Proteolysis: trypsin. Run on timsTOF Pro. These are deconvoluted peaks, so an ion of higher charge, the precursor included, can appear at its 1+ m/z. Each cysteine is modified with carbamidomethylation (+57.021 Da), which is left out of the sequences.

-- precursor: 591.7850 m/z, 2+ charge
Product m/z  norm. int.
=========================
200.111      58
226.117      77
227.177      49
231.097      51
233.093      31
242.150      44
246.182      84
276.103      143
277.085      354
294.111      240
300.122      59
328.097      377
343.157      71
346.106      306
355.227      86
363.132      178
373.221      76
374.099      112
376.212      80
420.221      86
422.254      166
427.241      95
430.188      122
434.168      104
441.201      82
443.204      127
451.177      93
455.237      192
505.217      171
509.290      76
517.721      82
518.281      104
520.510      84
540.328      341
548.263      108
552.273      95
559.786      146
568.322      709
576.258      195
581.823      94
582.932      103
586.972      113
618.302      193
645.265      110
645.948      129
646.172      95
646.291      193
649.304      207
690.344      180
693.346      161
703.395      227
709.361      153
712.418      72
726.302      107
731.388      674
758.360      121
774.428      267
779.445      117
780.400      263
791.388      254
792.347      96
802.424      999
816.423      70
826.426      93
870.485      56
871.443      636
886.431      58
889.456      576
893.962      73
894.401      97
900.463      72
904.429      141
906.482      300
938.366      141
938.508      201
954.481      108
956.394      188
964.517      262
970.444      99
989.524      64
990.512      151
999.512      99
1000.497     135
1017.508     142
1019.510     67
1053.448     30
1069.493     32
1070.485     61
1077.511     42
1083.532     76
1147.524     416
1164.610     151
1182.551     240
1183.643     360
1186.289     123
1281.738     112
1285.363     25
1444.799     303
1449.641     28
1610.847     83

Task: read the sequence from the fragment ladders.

Precursor (2+) at m/z 591.7850: neutral mass 1181.555 Da.

Series: y; read from: C-terminus; start: water plus a proton (19.018):
y2 294.111: +275.093 = possibly M(+15.99) + Q (order not shown)
y? 956.394: +662.283 = residues not identified by this step
y? 1069.493: +113.099 = L/I
Remaining mass between the last y ion and MH+: 113.07 = L/I

Beginning at a proton (1.007), read the b ions from the N-terminus:
b2 227.177: +226.170 = possibly L/I + L/I
b? 568.322: +341.145 = residues not identified by this step
b? 731.388: +163.066 = Y
b? 802.424: +71.036 = A
b? 889.456: +87.032 = S
b? 1017.508: +128.052 = Q
The whole peptide (MH+ - H2O) lies 147.04 above the last b ion, matching M(+15.99)

That gives LL<341.145>YASQM[+15.9949]; these steps do not settle the rest. Mass does not tell L from I, so L stands for either.

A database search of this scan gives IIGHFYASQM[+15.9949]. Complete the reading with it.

Gap 341.145 -> GHF (341.149)
The whole peptide comes to 1181.554 Da, against 1181.555 measured.

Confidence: 0.99
Assignments: 802.424: b7 | 568.322: b5 | 731.388: b6 | 871.443: b8-H2O | 889.456: b8 | 277.085: y2-NH3 | 540.328: a5 | 774.428: a7 | 294.111: y2 | 703.395: a6 | 455.237: int. IGHF | 956.394: y8 | 363.132: y3-H2O | 505.217: int. GHFY | 559.786: parent-CH4SO++ | 276.103: y2-H2O | 1017.508: b9 | 938.366: y8-H2O | 1000.497: b9-NH3 | 434.168: y4-H2O | 999.512: b9-H2O | 989.524: a9 | 227.177: b2 | 1069.493: y9